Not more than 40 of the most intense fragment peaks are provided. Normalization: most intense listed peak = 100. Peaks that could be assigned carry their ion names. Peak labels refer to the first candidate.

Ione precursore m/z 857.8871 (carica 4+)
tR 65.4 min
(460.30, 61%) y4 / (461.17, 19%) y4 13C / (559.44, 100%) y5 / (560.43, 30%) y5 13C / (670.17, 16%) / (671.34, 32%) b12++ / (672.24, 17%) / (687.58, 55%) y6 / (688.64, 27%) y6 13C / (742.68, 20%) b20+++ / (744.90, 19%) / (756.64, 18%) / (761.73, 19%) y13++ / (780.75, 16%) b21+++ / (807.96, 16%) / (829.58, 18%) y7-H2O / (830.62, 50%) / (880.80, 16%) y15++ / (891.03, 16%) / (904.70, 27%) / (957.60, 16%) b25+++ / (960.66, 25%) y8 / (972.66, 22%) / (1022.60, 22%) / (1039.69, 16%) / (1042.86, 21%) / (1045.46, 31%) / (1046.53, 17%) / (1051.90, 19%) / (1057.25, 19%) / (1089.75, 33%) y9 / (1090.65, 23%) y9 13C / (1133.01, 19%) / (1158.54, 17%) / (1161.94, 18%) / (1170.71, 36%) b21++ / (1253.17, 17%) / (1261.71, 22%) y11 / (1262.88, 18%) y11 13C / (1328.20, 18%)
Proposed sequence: TC[+57.0215]VADESHAGC[+57.0215]DKSLHTLFGDELC[+57.0215]KVATLR and a calcium ion in place of two protons (+37.947 Da), position not fixed by the fragments
P(correct): 0.40

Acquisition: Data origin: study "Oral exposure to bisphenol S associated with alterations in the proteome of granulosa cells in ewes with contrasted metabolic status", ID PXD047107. The sample derives from Ovis aries. Conditions of this sample: strain: Ile-de-France; material: granulosa cells from preovulatory follicles; fraction: gel band 2. The protease here was trypsin. Instrument of acquisition: LTQ Orbitrap Velos. The fragment scans are low resolution (about ±0.5 m/z).